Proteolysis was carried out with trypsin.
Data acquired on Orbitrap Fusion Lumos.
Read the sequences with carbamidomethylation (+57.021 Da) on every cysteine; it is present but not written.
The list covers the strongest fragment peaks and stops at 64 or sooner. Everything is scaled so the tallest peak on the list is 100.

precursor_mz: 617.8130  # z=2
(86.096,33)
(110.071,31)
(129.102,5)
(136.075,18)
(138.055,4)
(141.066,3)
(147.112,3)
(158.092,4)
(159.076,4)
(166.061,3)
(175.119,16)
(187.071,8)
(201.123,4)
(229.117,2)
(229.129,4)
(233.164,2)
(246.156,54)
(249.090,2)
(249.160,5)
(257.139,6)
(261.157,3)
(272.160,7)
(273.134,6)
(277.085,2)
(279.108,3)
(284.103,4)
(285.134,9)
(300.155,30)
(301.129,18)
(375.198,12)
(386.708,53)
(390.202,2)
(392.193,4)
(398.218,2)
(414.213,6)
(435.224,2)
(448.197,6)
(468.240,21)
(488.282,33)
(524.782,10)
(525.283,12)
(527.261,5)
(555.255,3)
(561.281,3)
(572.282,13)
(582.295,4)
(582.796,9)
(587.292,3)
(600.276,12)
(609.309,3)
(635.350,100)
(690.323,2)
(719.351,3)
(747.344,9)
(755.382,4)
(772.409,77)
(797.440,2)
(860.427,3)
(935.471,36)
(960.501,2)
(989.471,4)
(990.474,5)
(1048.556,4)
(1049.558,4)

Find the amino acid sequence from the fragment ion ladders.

A precursor at m/z 617.8130 with charge 2+ means a neutral mass of 1233.611 Da.

Take water plus a proton (19.018) as the start and read the y series from the C-terminus:
y1 175.119: +156.101 = R
y2 246.156: +71.037 = A
y3 375.198: +129.042 = E
y4 488.282: +113.084 = L/I
y5 635.350: +147.068 = F
y6 772.409: +137.059 = H
y7 935.471: +163.062 = Y
y8 1048.556: +113.085 = L/I
Delta (MH+ - last y): 186.06 = a gap that may be W, or A + D, or E + G (this step gives no order)

b series (read from the N-terminus; start 1.007, a proton):
b 187.071: +186.064 = a gap that may be W, or A + D, or E + G (this step gives no order)
b 300.155: +113.084 = L/I
b 600.276: +300.121 = a gap that may be H + Y, or N + W (this step gives no order)
b 747.344: +147.068 = F
b 860.427: +113.083 = L/I
b 989.471: +129.044 = E
Whole peptide (MH+, less water) minus the last b ion: 227.14 = a gap that may be A + R, or L/I + N, or Q + V (this step gives no order)

Together the steps give [186.064 Da]LYHFLEAR, with each open stretch written as its mass. L is written for L/I.

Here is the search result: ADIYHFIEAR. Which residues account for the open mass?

- AD: calculated 186.064, observed 186.064
Its calculated mass is 1233.614 Da, and the precursor gives 1233.611.

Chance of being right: 99%
Peak annotations: immonium L/I = 86.10; immonium H = 110.07; immonium Y = 136.08; y1-NH3 = 158.09; a2 = 159.08; y1 = 175.12; b2 = 187.07; int. DI-CO = 201.12; int. DI = 229.12; y2-NH3 = 229.13; int. FI-CO = 233.16; y2 = 246.16; int. HF-CO = 257.14; int. FI = 261.16; a3 = 272.16; int. YH-CO = 273.13; int. HF = 285.13; b3 = 300.16; int. YH = 301.13; y3 = 375.20; y6 2+ = 386.71; int. FIE = 390.20; int. HFI = 398.22; int. IYH = 414.21; int. YHF = 448.20; y7 2+ = 468.24; y4 = 488.28; y8 2+ = 524.78; y8 2+ isotope = 525.28; int. HFIE = 527.26; int. IYHF = 561.28; a5 = 572.28; y9 2+ = 582.30; b5 = 600.28; y5 = 635.35; a6 = 719.35; b6 = 747.34; y6-NH3 = 755.38; y6 = 772.41; b7 = 860.43; y7 = 935.47; b8 = 989.47; b8 isotope = 990.47; y8 = 1048.56; y8 isotope = 1049.56